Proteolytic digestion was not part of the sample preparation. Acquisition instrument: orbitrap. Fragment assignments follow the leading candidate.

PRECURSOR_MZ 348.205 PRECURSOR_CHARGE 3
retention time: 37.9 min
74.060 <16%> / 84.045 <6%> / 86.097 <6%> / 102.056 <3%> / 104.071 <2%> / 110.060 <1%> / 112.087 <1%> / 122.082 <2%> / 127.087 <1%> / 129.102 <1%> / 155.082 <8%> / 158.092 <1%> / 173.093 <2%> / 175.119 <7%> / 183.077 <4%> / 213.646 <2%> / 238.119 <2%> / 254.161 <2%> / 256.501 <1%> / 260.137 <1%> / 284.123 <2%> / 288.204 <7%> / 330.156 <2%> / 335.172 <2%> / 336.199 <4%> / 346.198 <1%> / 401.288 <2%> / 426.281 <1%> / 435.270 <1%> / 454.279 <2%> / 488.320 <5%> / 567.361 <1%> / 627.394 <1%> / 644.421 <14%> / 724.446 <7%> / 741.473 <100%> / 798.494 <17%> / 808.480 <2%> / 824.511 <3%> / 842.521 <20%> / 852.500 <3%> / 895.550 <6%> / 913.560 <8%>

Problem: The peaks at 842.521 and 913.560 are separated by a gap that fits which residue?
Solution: The peaks are 71.039 apart, matching alanine (A) with residue mass 71.037.

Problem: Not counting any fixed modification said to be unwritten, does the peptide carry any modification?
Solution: No, nothing to report.

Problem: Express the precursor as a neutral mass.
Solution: That works out to 1041.593 Da: (m/z − 1.00728) × 3.

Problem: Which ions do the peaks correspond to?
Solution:
- 175.12: y1
- 288.20: y2
- 401.29: y3
- 488.32: y4
- 644.42: y5
- 741.47: y6
- 842.52: y7
- 913.56: y8
- 158.09: y1-NH3
- 627.39: y5-NH3
- 724.45: y6-NH3
- 824.51: y7-H2O
- 895.55: y8-H2O
- 183.08: b2-H2O
- 284.12: b3-H2O
- 102.06: a1
- 173.09: a2
- 254.16: PR internal
- 454.28: PRSI internal
- 567.36: PRSIL internal
- 74.06: immonium T
- 84.05: immonium E-H2O
- 86.10: immonium L/I
- 112.09: immonium R-NH3

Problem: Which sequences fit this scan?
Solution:
1) EATPRSILR | 0.99

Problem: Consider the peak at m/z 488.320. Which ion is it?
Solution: For m/z 488.320, the assignment is y4: the last 4 residues (SILR), charge 1+.

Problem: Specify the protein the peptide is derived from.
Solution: 1-acylglycerol-3-phosphate O-acyltransferase PNPLA3 (PNPLA3, Q9NST1), residues 443 to 451.

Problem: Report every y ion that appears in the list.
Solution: y1, y2, y3, y4, y5, y6, y7 and y8.